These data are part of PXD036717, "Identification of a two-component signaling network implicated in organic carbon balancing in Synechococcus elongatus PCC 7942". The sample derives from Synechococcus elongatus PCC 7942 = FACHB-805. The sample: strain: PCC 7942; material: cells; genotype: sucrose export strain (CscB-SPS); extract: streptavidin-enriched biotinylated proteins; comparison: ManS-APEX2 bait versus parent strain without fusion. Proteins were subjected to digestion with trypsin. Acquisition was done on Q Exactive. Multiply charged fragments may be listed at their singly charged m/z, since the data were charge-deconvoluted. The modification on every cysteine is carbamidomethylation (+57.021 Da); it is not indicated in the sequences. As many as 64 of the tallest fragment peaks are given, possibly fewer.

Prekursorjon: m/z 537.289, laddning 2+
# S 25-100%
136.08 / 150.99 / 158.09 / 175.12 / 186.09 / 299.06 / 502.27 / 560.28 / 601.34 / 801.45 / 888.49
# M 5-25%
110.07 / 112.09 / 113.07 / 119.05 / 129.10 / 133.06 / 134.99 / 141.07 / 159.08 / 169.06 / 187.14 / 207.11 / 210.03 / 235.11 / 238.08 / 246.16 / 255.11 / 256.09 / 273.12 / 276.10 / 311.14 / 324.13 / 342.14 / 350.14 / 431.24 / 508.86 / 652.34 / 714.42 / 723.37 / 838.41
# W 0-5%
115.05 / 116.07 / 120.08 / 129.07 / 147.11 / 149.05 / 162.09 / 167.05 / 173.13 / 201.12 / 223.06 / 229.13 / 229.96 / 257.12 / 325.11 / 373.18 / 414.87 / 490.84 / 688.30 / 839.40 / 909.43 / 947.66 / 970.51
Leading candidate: NASSIVANAAR (confidence 99%)
Modified residues: none
Intensity explained: 48%
Bond coverage: 8 of 10
Order taken from the database: N1-A2, N8-A9
Assignments:
175.12  y(1)
246.16  y(2)
431.24  y(4)
502.27  y(5)
601.34  y(6)
714.42  y(7)
801.45  y(8)
888.49  y(9)
186.09  b(2)
273.12  b(3)
229.13  y(2)-NH3
169.06  b(2)-NH3
255.11  b(3)-H2O
256.09  b(3)-NH3
342.14  b(4)-H2O
158.09  a(2)
141.07  int. AS-H2O
159.08  int. AS
173.13  int. SI-CO
201.12  int. SI
257.12  int. ANA
112.09  immonium R-NH3